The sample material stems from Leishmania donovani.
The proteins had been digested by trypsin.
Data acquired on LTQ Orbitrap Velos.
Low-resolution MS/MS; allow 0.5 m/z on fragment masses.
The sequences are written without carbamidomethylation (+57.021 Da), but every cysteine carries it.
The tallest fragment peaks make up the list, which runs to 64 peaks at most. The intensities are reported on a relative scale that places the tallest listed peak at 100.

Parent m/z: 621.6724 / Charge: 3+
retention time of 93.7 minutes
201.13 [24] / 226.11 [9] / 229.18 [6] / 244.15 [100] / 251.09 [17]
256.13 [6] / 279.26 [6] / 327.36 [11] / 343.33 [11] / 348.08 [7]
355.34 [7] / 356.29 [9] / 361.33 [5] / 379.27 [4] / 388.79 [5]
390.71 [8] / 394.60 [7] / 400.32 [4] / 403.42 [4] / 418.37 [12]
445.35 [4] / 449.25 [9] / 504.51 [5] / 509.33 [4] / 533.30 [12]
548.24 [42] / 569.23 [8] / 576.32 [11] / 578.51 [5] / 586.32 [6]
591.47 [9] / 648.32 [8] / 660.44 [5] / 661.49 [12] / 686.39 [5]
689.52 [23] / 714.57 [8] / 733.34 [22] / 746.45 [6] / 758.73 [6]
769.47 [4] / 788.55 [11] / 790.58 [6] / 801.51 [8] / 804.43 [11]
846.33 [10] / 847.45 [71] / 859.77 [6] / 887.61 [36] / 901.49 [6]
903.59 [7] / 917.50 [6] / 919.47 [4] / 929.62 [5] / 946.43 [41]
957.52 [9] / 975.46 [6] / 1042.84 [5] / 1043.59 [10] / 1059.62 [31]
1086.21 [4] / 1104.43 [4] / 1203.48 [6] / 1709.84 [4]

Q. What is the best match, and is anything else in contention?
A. DIKPHNVLVNEADGTLK (99%)

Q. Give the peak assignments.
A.
- 361.33: y3
- 418.37: y4
- 533.30: y5
- 733.34: y7
- 847.45: y8
- 946.43: y9
- 1059.62: y10
- 229.18: b2
- 591.47: b5
- 804.43: b7
- 917.50: b8
- 343.33: y3-H2O
- 400.32: y4-H2O
- 586.32: y6-H2O
- 714.57: b13-H2O²⁺
- 201.13: a2

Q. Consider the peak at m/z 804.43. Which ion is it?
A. The peak at m/z 804.43 is the ion b7, which here means the first 7 residues (DIKPHNV), charge 1+.

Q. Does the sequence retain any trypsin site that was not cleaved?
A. No, none.